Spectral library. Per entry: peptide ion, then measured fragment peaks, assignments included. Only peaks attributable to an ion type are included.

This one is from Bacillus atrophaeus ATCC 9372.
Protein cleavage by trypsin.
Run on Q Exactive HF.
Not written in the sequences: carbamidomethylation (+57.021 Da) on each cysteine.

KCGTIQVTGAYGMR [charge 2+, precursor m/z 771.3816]
175.119,38 [y1]
363.183,33 [y3]
755.347,77 [y7]
762.866,37 [precursor-NH3++]
854.412,70 [y8]
982.462,100 [y9]
1095.556,35 [y10]
1253.621,94 [y12]
1413.638,79 [y13]
Chance of being right: 0.99

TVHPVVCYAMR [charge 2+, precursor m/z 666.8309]
110.071,53 [imm. H]
136.075,11 [imm. Y]
169.134,4 [internal PV-CO]
173.128,7 [a2]
175.119,8 [y1]
197.128,4 [internal PV]
235.117,7 [internal HP]
320.171,12 [b3-H2O]
338.181,38 [b3]
498.239,8 [y8++]
540.258,3 [y4]
566.772,17 [y9++]
658.311,9 [precursor-NH3++]
700.295,3 [y5]
799.359,10 [y6]
898.419,8 [y7]
995.478,100 [y8]
1132.527,6 [y9]
Chance of being right: 0.99